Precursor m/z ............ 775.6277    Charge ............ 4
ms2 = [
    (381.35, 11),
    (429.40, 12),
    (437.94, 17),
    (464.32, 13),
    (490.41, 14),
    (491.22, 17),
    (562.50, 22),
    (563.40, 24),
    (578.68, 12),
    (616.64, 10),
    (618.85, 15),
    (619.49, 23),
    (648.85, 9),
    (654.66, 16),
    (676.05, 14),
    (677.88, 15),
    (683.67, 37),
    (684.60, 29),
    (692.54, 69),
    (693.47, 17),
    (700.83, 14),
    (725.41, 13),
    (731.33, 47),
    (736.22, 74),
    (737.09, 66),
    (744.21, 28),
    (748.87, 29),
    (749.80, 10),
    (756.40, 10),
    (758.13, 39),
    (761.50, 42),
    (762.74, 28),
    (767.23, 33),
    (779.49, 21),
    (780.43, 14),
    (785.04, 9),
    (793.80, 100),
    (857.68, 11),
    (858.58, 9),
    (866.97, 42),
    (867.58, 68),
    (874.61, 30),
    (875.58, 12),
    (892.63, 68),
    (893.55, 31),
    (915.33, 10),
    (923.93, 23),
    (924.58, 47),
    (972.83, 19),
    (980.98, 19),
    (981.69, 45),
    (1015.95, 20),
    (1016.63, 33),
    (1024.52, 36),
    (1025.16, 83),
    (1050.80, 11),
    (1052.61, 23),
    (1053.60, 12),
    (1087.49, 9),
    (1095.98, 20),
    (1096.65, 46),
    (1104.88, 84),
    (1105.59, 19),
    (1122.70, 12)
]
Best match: (+229.16)-AYVESIC(+57.02)SNNFDSFLHETHENK(+229.16) (prob. 0.99)
Modifications: a TMT 6/10/11-plex tag on the N-terminus, carbamidomethylation on C7 and a TMT 6/10/11-plex tag on K22 | Elemental formula: C130[13C]8H205N33[15N]2O44S | Calculated monoisotopic mass: 3098.4809 Da | Share of listed intensity explained: 40% | Bond coverage: 13 of 21 | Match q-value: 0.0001 | Protein match: Zinc finger CCCH-type antiviral protein 1 (ZC3HAV1, Q7Z2W4) | Precursor neutral mass: 3098.482 Da | Residues the ladder does not order: A1-Y2, E4-S5, D12-L15, H16-E17, N21-K22
Marked peaks:
490.41 y2
619.49 y3
756.40 y4
429.40 y5 2+
562.50 y7 2+
793.80 y11 2+
866.97 y12 2+
980.98 y14 2+
1024.52 y15 2+
683.67 y15 3+
1104.88 y16 2+
464.32 b2
563.40 b3
779.49 b5
892.63 b6
1052.61 b7
758.13 b11 2+
1105.59 y7-H2O
692.54 b4 or y9 2+
780.43 b5 isotope
893.55 b6 isotope
1053.60 b7 isotope

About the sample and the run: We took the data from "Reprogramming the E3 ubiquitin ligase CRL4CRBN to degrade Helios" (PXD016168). The sample derives from Homo sapiens. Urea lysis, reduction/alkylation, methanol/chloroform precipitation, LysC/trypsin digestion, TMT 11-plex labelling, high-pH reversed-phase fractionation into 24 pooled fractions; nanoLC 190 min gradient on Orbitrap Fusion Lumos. Sample conditions: run type: fraction series; strain: Jurkat; material: cells; health: T-cell acute lymphoblastic leukemia cell line; time: 4 hours; tmt channels: vehicle (DMSO) x3, ALV1 1 µM, ALV2 1 µM; fraction: 8. Enzyme used for proteolysis: trypsin. Instrument: Orbitrap Fusion Lumos, CID. Fragment m/z values are accurate only to about 0.5.